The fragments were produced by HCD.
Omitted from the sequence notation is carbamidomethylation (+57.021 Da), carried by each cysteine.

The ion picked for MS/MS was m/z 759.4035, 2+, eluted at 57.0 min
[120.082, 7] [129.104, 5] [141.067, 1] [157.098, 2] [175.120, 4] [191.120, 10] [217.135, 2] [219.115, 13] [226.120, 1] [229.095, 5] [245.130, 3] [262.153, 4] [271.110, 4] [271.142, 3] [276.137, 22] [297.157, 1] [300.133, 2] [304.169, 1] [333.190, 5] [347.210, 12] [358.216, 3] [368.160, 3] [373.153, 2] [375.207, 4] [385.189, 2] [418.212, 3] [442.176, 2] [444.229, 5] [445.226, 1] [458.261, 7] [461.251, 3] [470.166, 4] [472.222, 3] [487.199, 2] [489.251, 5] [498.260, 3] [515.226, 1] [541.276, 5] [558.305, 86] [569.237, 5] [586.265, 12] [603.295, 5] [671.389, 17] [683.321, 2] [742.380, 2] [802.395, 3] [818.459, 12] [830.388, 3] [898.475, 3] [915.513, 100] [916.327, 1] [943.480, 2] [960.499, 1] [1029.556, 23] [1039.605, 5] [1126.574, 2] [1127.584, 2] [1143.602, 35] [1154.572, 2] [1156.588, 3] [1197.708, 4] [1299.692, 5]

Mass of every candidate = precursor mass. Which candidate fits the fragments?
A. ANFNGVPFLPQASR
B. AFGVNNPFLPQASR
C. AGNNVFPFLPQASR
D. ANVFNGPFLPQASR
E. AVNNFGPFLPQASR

The answer is B. The number of matched b and y ions is 11 for A, 18 for B, 11 for C, 11 for D and 11 for E.

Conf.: confident
Labelled peaks: 120.082 imm. F | 129.104 int(GV-28) | 157.098 int(GV) | 175.120 y1 | 191.120 a2 | 219.115 b2 | 226.120 int(PQ) | 229.095 int(NN) | 245.130 y2-17 | 262.153 y2 | 271.142 int(GVN) | 276.137 b3 | 297.157 int(PQA) | 304.169 int(FGV) | 333.190 y3 | 347.210 a4 | 358.216 int(PFL) | 375.207 b4 | 385.189 int(GVNN) | 418.212 int(FGVN) | 444.229 y4-17 | 458.261 y8(2+) | 461.251 y4 | 472.222 b5-17 | 489.251 b5 | 541.276 y5-17 | 558.305 y5 | 586.265 b6-17 | 603.295 b6 | 671.389 y6 | 683.321 b7-17 | 818.459 y7 | 830.388 b8-17 | 915.513 y8 | 943.480 b9-17 | 960.499 b9 | 1029.556 y9 | 1126.574 y10-17 | 1127.584 y10-17 13C | 1143.602 y10 | 1299.692 y12